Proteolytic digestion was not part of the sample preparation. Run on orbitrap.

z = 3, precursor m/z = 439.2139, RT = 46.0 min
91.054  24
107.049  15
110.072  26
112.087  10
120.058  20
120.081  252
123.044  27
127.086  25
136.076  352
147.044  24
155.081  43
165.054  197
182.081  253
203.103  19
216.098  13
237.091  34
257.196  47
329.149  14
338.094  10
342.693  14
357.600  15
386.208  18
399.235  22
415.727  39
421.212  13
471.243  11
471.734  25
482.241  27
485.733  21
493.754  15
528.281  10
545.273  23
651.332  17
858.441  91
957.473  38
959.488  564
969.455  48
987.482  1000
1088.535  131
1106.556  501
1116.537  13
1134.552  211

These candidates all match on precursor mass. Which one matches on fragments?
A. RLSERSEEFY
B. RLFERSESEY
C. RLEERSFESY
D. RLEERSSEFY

Best fit: D
Matches among the b and y ions: 5 for A, 2 for B, 6 for C and 9 for D.

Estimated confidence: near certain, 99%
Peak annotations: b8 at 987.482 | a8 at 959.488 | a9 at 1106.556 | imm Y at 136.076 | y1 at 182.081 | imm F at 120.081 | b9 at 1134.552 | b7 at 858.441 | b2-NH3^2 at 127.086 | b3 at 399.235 | b8-NH3^2 at 485.733 | b6^2 at 386.208 | b5^2 at 342.693 | y2 at 329.149 | b9-H2O at 1116.537 | b7-NH3^2 at 421.212 | imm R-NH3 at 112.087 | b4 at 528.281